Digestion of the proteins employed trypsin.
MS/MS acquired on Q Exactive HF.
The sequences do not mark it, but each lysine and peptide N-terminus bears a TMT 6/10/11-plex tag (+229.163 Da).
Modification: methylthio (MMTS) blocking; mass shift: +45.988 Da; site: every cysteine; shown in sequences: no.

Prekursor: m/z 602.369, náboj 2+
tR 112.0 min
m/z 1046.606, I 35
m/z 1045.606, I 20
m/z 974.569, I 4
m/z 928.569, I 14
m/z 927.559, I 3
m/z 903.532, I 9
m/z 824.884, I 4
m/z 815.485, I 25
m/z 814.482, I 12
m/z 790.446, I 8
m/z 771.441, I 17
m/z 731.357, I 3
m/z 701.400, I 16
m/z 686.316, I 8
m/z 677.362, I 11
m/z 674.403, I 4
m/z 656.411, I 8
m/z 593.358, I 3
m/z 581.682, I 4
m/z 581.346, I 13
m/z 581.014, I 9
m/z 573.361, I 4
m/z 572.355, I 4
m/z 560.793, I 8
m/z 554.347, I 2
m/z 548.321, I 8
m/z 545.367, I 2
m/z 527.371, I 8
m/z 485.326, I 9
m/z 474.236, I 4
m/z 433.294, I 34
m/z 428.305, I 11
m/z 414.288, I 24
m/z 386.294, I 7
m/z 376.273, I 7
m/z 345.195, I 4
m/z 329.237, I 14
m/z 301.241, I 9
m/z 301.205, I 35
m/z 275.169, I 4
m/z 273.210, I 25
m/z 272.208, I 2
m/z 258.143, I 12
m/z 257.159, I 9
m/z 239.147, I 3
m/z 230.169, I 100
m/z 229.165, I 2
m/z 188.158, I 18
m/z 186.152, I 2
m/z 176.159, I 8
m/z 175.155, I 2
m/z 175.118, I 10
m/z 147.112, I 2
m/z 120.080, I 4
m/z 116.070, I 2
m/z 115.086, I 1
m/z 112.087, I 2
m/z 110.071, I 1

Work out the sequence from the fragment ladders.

The precursor has m/z 602.369 and charge 2+, which gives a neutral mass of 1202.723 Da.

Starting from water plus a proton (19.018), the y series reads from the C-terminus:
y1 376.273: +357.255 = K(+229.16)
y2 433.294: +57.021 = G
y3 548.321: +115.027 = D
y4 677.362: +129.041 = E
y5 790.446: +113.084 = L/I
y6 903.532: +113.086 = L/I
How far from the last y ion to MH+? 300.20 = A with the terminal +229.16

In the b series, reading runs from the N-terminus and begins at a proton (1.007):
b1 301.205: +300.198 = A with the terminal +229.16
b2 414.288: +113.083 = L/I
b3 527.371: +113.083 = L/I
b4 656.411: +129.040 = E
b5 771.441: +115.030 = D
Whole peptide (MH+, less water) minus the last b ion: 414.28 = a gap, perhaps G + K(+229.16)

With a calculated mass of 1202.728 Da, ALLEDGK is the matched peptide. The masses do not tell L from I, so that choice is not read from the ladders.

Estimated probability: 99%
Peaks accounted for: tag ion 230.17, a1 273.21, b1 301.21, y1 376.27, a2 386.29, b2 414.29, y2 433.29, b3 527.37, y3 548.32, precursor-H2O++ 593.36, b4 656.41, y4 677.36, b5 771.44, y5 790.45, y6 903.53